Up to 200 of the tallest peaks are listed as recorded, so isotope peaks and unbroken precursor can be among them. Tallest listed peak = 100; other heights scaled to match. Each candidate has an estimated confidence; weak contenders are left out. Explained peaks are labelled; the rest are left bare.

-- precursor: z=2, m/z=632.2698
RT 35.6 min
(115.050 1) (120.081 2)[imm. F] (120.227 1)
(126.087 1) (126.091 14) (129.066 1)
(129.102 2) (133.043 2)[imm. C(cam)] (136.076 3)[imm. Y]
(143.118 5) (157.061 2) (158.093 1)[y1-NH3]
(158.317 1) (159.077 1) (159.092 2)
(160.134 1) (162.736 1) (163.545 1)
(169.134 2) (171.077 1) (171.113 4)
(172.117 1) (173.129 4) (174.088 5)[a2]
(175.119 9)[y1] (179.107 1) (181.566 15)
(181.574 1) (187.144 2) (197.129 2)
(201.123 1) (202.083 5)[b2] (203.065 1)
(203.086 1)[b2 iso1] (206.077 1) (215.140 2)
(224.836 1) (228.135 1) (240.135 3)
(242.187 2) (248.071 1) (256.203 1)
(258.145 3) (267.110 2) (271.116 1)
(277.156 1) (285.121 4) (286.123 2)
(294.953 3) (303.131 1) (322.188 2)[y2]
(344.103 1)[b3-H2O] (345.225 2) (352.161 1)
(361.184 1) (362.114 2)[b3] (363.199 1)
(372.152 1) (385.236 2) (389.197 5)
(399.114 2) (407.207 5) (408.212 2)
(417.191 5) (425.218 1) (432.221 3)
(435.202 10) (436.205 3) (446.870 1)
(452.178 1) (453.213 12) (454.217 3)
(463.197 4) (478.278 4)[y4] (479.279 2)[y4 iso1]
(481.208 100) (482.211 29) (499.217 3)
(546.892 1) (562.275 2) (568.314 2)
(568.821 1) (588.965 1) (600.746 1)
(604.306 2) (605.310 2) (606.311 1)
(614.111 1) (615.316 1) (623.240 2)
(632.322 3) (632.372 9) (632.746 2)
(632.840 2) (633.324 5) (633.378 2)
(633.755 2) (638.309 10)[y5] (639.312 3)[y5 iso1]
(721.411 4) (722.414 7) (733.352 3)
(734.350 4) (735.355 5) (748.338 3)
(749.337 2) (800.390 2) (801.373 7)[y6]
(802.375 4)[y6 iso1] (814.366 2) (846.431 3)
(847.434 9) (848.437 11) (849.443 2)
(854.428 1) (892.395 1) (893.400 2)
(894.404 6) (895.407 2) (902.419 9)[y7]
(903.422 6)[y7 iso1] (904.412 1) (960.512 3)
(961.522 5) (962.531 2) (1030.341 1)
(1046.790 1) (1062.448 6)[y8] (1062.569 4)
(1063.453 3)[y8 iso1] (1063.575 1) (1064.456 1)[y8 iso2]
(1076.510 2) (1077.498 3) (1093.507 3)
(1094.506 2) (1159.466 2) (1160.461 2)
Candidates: {"NSC[Carbamidomethyl]TYC[Carbamidomethyl]GVFR": 0.99}
Modified residues: carbamidomethylation on C3 and carbamidomethylation on C6
Calculated mass: 1262.5172 Da
Mass error: +6.2 ppm
Matched intensity: 17%
Backbone bonds with an ion: 7 of 9
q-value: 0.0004
Organism: Saccharomyces cerevisiae
Precursor neutral mass: 1262.525 Da
Order not shown by the fragments: N1-S2, G7-V8
Probable co-eluting peptide: NSTILESNIDR [z=2] - 303.131 b3, 604.306 y5, 733.352 y6, 846.431 y7

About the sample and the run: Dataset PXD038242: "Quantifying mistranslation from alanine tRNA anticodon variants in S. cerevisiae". Sample source (organism): Saccharomyces cerevisiae. The sample: material: cells; medium: medium lacking leucine and uracil. Proteolytic enzyme: trypsin. Spectra from Orbitrap Eclipse, fragmentation method HCD.